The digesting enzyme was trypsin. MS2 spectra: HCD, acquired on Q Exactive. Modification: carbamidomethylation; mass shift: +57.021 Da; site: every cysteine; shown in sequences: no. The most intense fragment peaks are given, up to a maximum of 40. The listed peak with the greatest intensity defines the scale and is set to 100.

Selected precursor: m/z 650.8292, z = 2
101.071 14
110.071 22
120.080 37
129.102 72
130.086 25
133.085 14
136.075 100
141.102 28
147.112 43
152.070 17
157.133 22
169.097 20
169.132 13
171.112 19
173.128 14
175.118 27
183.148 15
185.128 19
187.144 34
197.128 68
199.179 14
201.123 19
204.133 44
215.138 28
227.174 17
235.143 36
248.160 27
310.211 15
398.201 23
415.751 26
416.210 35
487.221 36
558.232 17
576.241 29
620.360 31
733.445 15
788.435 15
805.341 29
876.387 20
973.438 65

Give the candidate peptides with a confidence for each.
* LTLPATQCPDGK [0.99]

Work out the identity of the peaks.
immonium Q = 101.071, y1-H2O = 129.102, y1-NH3 = 130.086, internal PA-CO = 141.102, y1 = 147.112, internal PA = 169.097, a2 = 187.144, b2-H2O = 197.128, y2 = 204.133, b2 = 215.138, b3-H2O = 310.211, y4-H2O = 398.201, y4 = 416.210, y9++ = 487.221, y5-H2O = 558.232, y5 = 576.241, y7 = 805.341, y8 = 876.387, y9 = 973.438

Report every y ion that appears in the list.
y1, y2, y4, y5, y7, y8 and y9.